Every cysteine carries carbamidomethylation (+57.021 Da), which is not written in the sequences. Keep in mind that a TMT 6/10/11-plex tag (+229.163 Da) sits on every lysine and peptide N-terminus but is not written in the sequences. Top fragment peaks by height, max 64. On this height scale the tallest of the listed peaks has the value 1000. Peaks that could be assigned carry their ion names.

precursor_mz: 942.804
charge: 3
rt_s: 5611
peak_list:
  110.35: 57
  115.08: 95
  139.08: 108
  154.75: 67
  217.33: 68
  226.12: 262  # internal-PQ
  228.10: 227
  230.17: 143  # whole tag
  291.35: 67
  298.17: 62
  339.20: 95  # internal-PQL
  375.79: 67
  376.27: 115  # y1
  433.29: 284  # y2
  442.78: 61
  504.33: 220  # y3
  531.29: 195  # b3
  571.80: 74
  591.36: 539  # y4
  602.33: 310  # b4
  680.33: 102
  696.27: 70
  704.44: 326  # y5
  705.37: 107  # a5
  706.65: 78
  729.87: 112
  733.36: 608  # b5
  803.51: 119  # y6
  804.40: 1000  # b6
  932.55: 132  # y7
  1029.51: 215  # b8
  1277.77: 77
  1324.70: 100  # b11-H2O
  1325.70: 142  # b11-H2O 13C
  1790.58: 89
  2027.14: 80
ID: ATEAMAPQLSLDNCYEVLSAGK (firm, 99%)
PTMs: only the fixed ones
Calculated mass: 2825.4345 Da
Intensity explained: 76%
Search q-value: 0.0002
Protein's organism: Mus musculus
Residues whose order the peaks leave open: A1-E3, P7-Q8, L9-Y15

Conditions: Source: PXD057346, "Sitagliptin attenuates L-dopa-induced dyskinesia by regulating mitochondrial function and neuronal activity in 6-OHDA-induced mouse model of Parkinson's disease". Material from Mus musculus was analysed. Digestion enzyme: trypsin. The spectra come from Orbitrap Exploris 240, and fragmentation was by HCD.